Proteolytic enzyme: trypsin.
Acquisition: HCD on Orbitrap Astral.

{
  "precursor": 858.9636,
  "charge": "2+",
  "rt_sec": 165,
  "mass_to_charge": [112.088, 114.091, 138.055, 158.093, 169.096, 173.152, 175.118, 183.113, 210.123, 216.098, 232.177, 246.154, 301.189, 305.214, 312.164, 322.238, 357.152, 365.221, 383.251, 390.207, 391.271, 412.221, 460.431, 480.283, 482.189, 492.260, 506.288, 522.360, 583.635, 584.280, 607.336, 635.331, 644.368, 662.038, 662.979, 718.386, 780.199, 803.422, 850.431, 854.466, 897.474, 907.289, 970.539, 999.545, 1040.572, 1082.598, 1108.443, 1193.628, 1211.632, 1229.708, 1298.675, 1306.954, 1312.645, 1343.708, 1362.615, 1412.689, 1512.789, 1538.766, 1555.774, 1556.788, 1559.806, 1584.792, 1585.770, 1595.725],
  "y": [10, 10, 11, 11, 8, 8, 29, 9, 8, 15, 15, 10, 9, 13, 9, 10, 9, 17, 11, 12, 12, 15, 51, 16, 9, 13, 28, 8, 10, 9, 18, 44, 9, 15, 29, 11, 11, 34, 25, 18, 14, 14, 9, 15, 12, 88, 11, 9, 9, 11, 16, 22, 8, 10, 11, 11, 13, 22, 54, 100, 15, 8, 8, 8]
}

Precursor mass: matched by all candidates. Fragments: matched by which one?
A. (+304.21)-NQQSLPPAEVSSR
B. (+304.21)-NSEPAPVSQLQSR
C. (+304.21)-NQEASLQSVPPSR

The answer is (+304.21)-NSEPAPVSQLQSR, option B. Compare the matched b and y ions: 2 for A, 10 for B and 3 for C.

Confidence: very high
Fragment ions:
ion	m/z
imm. R-NH3	112.088
y1-NH3	158.093
y1	175.118
intact tag	305.214
int PAPV	365.221
y3	390.207
int PVSQ	412.221
b2	506.288
a3	607.336
b3	635.331
y6	718.386
b5	803.422
y8-NH3	897.474
b7	999.545
y10	1082.598
y11-H2O	1193.628
y11	1211.632
y12	1298.675